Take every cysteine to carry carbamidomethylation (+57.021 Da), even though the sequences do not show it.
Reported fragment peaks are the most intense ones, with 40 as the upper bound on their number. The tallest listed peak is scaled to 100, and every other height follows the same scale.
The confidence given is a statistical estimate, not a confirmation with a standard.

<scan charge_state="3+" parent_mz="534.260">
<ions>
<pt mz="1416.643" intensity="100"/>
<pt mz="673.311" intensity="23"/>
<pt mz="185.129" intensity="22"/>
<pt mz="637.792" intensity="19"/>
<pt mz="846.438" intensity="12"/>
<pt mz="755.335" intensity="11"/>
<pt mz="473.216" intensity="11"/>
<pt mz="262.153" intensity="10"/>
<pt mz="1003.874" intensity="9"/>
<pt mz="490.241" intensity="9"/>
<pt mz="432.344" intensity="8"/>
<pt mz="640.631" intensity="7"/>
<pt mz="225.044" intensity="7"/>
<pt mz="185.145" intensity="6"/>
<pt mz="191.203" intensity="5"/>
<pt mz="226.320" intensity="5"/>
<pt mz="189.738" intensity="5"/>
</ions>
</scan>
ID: ALAAAGYDVEKNNSR + a sodium ion in place of a proton (+21.982 Da) (site open) [uncertain]
Measured neutral mass: 1599.758 Da
Fragment matches: 262.153 -> y2; 490.241 -> y4; 846.438 -> y7; 637.792 -> y11^2+; 673.311 -> y12^2+; 1416.643 -> y13; 185.129 -> b2; 755.335 -> b8; 473.216 -> y4-17

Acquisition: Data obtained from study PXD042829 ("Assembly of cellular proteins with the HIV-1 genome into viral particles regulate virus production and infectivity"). Origin (species): Homo sapiens. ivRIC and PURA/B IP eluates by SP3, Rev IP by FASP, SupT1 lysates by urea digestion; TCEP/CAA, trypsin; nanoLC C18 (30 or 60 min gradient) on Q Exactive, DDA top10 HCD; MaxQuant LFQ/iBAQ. Conditions of this sample: strain: Jurkat Flp-In T-REx; material: GFP-trap immunoprecipitate from cell lysate. Proteins were cut into peptides with trypsin. Source instrument: Q Exactive. Note that fragments of known charge are reported as if singly charged.